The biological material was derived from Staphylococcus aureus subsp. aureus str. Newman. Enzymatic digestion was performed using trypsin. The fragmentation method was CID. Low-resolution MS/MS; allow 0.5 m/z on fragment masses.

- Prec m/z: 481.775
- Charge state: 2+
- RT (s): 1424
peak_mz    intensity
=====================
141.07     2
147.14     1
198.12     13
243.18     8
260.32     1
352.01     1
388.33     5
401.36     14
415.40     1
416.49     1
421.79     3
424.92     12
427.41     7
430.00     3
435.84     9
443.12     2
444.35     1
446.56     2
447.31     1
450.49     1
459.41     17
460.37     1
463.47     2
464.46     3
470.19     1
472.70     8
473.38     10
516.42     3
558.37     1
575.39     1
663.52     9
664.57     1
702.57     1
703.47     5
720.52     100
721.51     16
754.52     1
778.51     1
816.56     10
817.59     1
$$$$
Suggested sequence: [+57.0215]-GKGFQGAIK 0.80; something unlisted 0.20
Peak identities: 260.32 y2 | 388.33 y4 | 516.42 y5 | 663.52 y6 | 720.52 y7 | 424.92 y8++ | 243.18 b2 | 575.39 b5 | 816.56 b8 | 664.57 y6 M+1 | 721.51 y7 M+1 | 817.59 b8 M+1